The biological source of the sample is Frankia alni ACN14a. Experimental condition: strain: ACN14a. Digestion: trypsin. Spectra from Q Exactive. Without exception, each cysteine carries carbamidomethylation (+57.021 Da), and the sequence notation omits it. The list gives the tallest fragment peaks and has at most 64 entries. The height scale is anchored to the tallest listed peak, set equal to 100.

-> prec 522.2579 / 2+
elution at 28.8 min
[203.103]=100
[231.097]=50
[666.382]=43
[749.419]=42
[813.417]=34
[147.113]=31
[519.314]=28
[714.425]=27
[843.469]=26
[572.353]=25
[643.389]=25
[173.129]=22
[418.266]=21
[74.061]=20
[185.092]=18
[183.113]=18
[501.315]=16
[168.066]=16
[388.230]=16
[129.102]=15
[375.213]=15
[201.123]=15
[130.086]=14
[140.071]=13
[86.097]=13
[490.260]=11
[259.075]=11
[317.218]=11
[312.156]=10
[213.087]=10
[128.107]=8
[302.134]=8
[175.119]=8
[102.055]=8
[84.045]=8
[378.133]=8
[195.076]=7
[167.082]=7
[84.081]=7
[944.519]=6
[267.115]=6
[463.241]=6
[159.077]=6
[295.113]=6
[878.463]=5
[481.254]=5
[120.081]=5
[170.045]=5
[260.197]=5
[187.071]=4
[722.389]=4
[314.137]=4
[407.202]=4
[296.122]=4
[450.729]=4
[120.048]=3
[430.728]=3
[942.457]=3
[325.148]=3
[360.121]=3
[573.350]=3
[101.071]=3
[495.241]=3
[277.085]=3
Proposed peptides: {"TEM[+15.9949]FTTGIK": "99%"}
Formula: C45H74N10O16S
Share of listed intensity explained: 61%
Cleavages seen: 8 of 8
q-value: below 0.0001
Source protein: ATP synthase subunit beta (atpD, Q0RDB4)
Order not fixed by the main ion series: none
Fragment assignments:
203.103,a2
231.097,b2
666.382,y6
749.419,y7-CH4SO
813.417,y7
147.113,y1
519.314,y5
418.266,y4
74.061,a1
129.102,y1-H2O
201.123,y4-NH3++
130.086,y1-NH3
86.097,imm. L/I
490.260,parent-CH4SO++
259.075,EM[+15.9949]-H2O internal
317.218,y3
213.087,b2-H2O
102.055,imm. E
84.045,imm. E-H2O
378.133,b3
84.081,imm. K-NH3
267.115,M[+15.9949]F-CO internal
159.077,TG internal
295.113,M[+15.9949]F internal
878.463,y8-CH4SO
120.081,imm. F
260.197,y2
314.137,b3-CH4SO
942.457,y8
360.121,b3-H2O
277.085,EM[+15.9949] internal